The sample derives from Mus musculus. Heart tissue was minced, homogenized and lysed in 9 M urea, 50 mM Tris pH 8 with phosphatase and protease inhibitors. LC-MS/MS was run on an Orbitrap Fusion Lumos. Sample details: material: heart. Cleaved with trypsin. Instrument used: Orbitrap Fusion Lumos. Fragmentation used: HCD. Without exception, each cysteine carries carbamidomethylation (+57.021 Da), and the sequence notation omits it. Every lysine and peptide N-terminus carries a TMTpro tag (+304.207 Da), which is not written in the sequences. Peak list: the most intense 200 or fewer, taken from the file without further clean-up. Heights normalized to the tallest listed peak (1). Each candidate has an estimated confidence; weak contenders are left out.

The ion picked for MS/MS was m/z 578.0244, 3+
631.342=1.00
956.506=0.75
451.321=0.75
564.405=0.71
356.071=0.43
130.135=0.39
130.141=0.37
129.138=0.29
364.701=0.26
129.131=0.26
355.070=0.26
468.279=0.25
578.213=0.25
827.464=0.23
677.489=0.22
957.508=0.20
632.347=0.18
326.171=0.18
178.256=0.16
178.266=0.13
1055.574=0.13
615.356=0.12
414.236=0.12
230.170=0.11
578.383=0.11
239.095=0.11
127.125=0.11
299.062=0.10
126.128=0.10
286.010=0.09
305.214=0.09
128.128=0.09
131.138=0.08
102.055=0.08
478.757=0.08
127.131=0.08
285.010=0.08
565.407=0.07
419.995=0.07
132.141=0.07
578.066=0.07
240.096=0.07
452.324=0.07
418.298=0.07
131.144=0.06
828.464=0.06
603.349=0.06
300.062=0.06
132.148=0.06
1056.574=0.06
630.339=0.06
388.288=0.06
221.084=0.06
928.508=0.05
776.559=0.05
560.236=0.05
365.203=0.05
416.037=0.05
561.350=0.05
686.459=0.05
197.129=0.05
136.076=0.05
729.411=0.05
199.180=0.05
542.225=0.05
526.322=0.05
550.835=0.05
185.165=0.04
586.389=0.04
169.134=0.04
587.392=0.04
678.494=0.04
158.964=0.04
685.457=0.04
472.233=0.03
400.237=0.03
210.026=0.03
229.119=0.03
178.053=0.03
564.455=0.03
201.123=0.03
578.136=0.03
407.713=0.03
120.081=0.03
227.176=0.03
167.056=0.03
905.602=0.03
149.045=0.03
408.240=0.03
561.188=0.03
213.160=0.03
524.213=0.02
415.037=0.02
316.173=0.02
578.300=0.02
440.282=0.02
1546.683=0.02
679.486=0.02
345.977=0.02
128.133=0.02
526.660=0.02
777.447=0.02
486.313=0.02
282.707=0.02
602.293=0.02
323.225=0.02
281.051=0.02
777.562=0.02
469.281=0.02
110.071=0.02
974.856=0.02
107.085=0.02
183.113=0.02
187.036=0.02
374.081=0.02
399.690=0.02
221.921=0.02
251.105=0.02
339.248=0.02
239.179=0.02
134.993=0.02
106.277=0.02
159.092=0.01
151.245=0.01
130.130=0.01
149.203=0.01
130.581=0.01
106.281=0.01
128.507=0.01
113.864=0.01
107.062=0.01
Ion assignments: immonium E = 102.06, reporter ion = 126.13, reporter ion = 127.13, reporter ion = 127.13, reporter ion = 128.13, reporter ion = 128.13, reporter ion = 129.13, reporter ion = 129.14, reporter ion = 130.13, reporter ion = 130.14, reporter ion = 130.14, reporter ion = 131.14, reporter ion = 131.14, reporter ion = 132.14, reporter ion = 132.15, immonium Y = 136.08, int(PV-CO) = 169.13, int(VL-CO) = 185.17, int(PV) = 197.13, int(LL-CO) = 199.18, int(VE-CO) = 201.12, int(VL) = 213.16, int(LL) = 227.18, int(VE) = 229.12, y2++ = 282.71, tag ion = 305.21, int(PVE) = 326.17, y3++ = 339.25, a1 = 440.28, y1 = 451.32, y1 M+1 = 452.32, b1 = 468.28, b1 M+1 = 469.28, y2 = 564.41, y2 M+1 = 565.41, a2 = 603.35, b2 = 631.34, b2 M+1 = 632.35, y3 = 677.49, y3 M+1 = 678.49, y4 = 776.56, y4 M+1 = 777.56, b4 = 827.46, b4 M+1 = 828.46, y5 = 905.60, a5 = 928.51, b5 = 956.51, b5 M+1 = 957.51, b6 = 1055.57, b6 M+1 = 1056.57
Rank 1: YYPVEVLLK (0.99)
Chemical formula: C72[13C]14H136N12[15N]4O20
Theoretical neutral mass: 1731.0468 Da
Precursor error: +2.6 ppm
Backbone bonds with an ion: 7 of 8
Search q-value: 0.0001
Source protein: Advillin (Avil, O88398)
Residues: 758-766
Species: Mus musculus
Measured neutral mass: 1731.051 Da